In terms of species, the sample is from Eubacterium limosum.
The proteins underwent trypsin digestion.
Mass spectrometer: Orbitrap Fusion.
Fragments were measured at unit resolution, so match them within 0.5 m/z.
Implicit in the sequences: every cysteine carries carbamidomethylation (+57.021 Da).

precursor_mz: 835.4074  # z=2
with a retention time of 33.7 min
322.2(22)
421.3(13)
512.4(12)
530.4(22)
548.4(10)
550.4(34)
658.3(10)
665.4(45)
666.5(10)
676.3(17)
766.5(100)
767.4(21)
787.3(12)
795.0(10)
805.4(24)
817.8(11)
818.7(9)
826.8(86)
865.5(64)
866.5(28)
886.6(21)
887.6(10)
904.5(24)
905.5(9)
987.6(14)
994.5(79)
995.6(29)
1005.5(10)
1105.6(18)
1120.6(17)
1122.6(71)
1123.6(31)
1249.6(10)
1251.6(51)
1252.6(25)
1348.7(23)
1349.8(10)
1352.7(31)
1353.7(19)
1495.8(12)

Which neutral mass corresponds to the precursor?
1668.800 Da. Working: subtract the proton mass 1.00728 from the m/z, then multiply by 2.

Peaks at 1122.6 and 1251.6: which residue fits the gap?
The gap is 129.0, which matches glutamate (E), residue mass 129.0.

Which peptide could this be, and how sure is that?
1. FGLTEQEVTDEVFR - 99%

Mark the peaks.
322.2 (y2), 421.3 (y3), 530.4 (b5-H2O), 548.4 (b5), 550.4 (y4), 658.3 (b6-H2O), 665.4 (y5), 666.5 (y5 isotope), 676.3 (b6), 766.5 (y6), 767.4 (y6 isotope), 787.3 (b7-H2O), 805.4 (b7), 826.8 (precursor-H2O++), 865.5 (y7), 866.5 (y7 isotope), 904.5 (b8), 905.5 (b8 isotope), 987.6 (b9-H2O), 994.5 (y8), 995.6 (y8 isotope), 1005.5 (b9), 1105.6 (y9-NH3), 1120.6 (b10), 1122.6 (y9), 1123.6 (y9 isotope), 1249.6 (b11), 1251.6 (y10), 1252.6 (y10 isotope), 1348.7 (b12), 1349.8 (b12 isotope), 1352.7 (y11), 1353.7 (y11 isotope), 1495.8 (b13)

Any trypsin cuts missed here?
There are none.

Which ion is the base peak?
m/z 766.5: y6, the last 6 residues (TDEVFR), charge 1+.